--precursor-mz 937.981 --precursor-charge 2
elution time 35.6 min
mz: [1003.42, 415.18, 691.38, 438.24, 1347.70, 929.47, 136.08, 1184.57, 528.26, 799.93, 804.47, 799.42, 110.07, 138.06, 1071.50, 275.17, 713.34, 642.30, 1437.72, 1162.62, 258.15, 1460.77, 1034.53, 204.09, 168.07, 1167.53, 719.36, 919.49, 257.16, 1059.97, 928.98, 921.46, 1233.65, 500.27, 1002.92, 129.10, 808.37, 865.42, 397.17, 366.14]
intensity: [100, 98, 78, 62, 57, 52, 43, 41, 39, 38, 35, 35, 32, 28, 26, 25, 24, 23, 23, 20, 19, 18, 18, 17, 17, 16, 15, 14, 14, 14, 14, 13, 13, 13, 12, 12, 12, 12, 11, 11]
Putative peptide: YNHINAKDDLPGVYQK [confident]
Theoretical neutral mass: 1873.9323 Da | Matched intensity: 78% | Taxon: Homo sapiens
Peak labels: y2 +QK = 275.17 | y3 +Y = 438.24 | y6 +PGV = 691.38 | y7 +L = 804.47 | y8 +D = 919.49 | y9 +D = 1034.53 | y10 +K = 1162.62 | y11 +A = 1233.65 | y12 +N = 1347.70 | y13 +I = 1460.77 | y14^2 +H = 799.42 | b3 +YNH = 415.18 | b4 +I = 528.26 | b5 +N = 642.30 | b6 +A = 713.34 | b9 +KDD = 1071.50 | b10 +L = 1184.57 | b13 +PGV = 1437.72 | b13^2 = 719.36 | y1-H2O = 129.10 | y2-H2O = 257.16 | y2-NH3 = 258.15 | b3-H2O = 397.17 | a4 = 500.27 | parent-H2O^2 = 928.98 | parent-NH3^2 = 929.47 | H immonium = 110.07 | Y immonium = 136.08 | y14^2 iso1 = 799.93

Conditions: Source species: Homo sapiens. Recorded for this sample: extract: whole proteome; method: triplex SILAC (light/medium/heavy), basic reversed-phase fractionation, Q Exactive; silac mix: light DMSO, medium lenalidomide 1 uM, heavy lenalidomide 10 uM; fraction: 23. Cleavage enzyme: trypsin. The peptide ions were fragmented by HCD.